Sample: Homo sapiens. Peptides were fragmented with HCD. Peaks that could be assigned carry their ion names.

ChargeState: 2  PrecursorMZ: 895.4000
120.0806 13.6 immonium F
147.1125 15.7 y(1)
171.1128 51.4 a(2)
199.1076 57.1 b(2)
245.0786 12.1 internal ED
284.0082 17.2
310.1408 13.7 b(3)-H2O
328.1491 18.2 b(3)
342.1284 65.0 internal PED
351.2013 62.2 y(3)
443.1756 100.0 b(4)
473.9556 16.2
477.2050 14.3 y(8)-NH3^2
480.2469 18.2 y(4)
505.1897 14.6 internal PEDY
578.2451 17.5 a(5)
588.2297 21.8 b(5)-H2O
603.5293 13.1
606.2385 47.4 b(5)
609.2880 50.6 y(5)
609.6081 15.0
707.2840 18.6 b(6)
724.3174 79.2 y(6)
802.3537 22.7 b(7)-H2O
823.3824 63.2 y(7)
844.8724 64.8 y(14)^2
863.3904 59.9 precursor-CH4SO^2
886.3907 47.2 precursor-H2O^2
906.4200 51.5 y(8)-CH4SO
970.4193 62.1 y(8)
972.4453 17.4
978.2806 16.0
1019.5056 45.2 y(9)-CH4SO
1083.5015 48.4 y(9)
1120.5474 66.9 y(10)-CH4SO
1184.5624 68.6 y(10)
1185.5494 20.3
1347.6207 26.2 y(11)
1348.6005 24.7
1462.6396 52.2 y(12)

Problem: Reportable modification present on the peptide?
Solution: Affirmative: oxidation on M8.

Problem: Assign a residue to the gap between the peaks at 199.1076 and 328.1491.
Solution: The spacing comes out at 129.0415. That corresponds to glutamate (E), residue mass 129.0426.

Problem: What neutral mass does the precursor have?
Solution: Using (m/z − 1.00728) × 2, the mass is 1788.785 Da.

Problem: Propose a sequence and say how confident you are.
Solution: TPEDYTLM[Oxidation]VDEEGFK (prob. 0.99)

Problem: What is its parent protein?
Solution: Cytosolic arginine sensor for mTORC1 subunit 1 (CASTOR1, Q8WTX7), residues 47 to 61.

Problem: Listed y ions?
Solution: y1, y3, y4, y5, y6, y7, y8, y9, y10, y11, y12 and y14.

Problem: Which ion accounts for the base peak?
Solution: Peak at m/z 443.1756, assigned b(4): the first 4 residues (TPED), charge 1+.